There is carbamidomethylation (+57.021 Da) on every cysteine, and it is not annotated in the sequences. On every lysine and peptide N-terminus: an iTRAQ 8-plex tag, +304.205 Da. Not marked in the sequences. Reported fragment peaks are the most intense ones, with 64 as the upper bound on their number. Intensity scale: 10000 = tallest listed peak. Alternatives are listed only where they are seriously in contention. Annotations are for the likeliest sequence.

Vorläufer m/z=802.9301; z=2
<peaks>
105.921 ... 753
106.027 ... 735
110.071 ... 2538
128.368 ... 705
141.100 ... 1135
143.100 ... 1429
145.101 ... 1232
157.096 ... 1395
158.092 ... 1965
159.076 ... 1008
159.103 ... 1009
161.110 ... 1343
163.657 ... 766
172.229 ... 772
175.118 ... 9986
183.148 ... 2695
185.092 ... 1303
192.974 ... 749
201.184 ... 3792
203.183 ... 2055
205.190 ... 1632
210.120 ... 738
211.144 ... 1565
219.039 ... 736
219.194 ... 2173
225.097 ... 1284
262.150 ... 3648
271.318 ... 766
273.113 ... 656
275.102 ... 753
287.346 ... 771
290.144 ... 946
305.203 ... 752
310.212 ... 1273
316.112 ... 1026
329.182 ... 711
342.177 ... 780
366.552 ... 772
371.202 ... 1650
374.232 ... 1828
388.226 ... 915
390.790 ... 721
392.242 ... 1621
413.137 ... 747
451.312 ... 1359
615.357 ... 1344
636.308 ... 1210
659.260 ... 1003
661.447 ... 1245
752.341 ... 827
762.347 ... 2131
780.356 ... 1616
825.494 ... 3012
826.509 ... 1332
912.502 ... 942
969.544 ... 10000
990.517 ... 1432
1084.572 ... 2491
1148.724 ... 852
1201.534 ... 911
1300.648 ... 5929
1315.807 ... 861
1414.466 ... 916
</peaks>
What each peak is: 158.09 = y1-NH3, 175.12 = y1, 310.21 = internal PIV, 342.18 = internal VQN, 371.20 = y3-NH3, 388.23 = y3, 392.24 = b1, 615.36 = y5, 636.31 = b3, 762.35 = b5-H2O, 780.36 = b5, 825.49 = y7, 969.54 = y9, 990.52 = b7, 1084.57 = y10
Possible identities:
1. SEDGSPIVQNVR [99%]
Mods: only the fixed ones
Elemental formula: C60[13C]7H113N20[15N]O24
Calculated mass: 1603.8473 Da
Error: -1.0 ppm
Cleavages seen: 7 of 11
Source protein: Acetyl-coa carboxylase (ACC1, B7G7S4)
Residues: 1321-1332
Protein's organism: Phaeodactylum tricornutum
Precursor neutral mass: 1603.846 Da
Order not shown by the fragments: G4-S5, P6-I7, V8-Q9, N10-V11

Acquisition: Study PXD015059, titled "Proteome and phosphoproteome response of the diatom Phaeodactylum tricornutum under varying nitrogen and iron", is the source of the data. Organism of origin: Phaeodactylum tricornutum. The sample: material: cells. The digest was prepared with trypsin. Recorded on LTQ Orbitrap Velos.